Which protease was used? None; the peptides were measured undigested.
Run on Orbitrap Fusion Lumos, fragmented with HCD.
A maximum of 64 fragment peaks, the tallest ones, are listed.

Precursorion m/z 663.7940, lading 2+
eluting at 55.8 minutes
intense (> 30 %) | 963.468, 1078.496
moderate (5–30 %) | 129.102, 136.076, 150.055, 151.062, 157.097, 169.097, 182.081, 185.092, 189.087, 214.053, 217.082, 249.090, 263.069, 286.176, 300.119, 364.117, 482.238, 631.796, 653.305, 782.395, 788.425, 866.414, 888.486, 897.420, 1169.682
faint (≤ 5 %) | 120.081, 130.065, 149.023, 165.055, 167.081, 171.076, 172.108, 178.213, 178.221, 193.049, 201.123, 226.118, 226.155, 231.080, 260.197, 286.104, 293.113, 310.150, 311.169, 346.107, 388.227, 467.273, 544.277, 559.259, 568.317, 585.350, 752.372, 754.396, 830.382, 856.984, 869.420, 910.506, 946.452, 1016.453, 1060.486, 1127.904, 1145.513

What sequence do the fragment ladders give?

At charge 2+, a precursor m/z of 663.7940 gives a neutral mass of 1325.573 Da.

The y series is read from the C-terminus and starts from water plus a proton (19.018):
y1 182.081: +163.063 = Y
y ion 653.305: +471.224 = a stretch of undetermined residues
y ion 752.372: +99.067 = V
y ion 866.414: +114.042 = N
y ion 963.468: +97.054 = P
y ion 1078.496: +115.028 = D
MH+ minus the last y ion: 248.08 = a gap consistent with M(+15.99) + T

b ladder as read from the N-terminus, with a proton (1.007) as the base:
b2 249.090: +248.083 = a gap consistent with M(+15.99) + T
b3 364.117: +115.027 = D
b ion 830.382: +466.265 = a stretch of undetermined residues
b ion 1016.453: +186.071 = W
b ion 1145.513: +129.060 = E
Gap between the last b ion and the whole peptide (MH+, less water): 163.06 = Y

b 830.382 plus y 653.305 differs from the neutral mass plus two protons by 156.10 = R

Together the steps give [248.083]DPNVRWEY, with each open stretch written as its mass.

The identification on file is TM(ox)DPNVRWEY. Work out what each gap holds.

- TM(ox): calculated 248.083, observed 248.083
Whole peptide: calculated 1325.571 Da, measured 1325.573.

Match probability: 0.99
Fragment annotation:
| m/z | ion |
|---|---|
| 182.08 | y1+ |
| 653.31 | y4+ |
| 752.37 | y5+ |
| 866.41 | y6+ |
| 963.47 | y7+ |
| 482.24 | y7++ |
| 1078.50 | y8+ |
| 249.09 | b2+ |
| 364.12 | b3+ |
| 830.38 | b7+ |
| 1016.45 | b8+ |
| 1145.51 | b9+ |
| 293.11 | y2-H2O+ |
| 1060.49 | y8-H2O+ |
| 185.09 | b2-CH4SO+ |
| 231.08 | b2-H2O+ |
| 300.12 | b3-CH4SO+ |
| 346.11 | b3-H2O+ |
| 631.80 | parent-CH4SO++ |
| 263.07 | int(M(ox)D) |
| 311.17 | int(PNV) |
| 467.27 | int(PNVR) |
| 782.40 | int(PNVRWE) |
| 136.08 | immonium Y |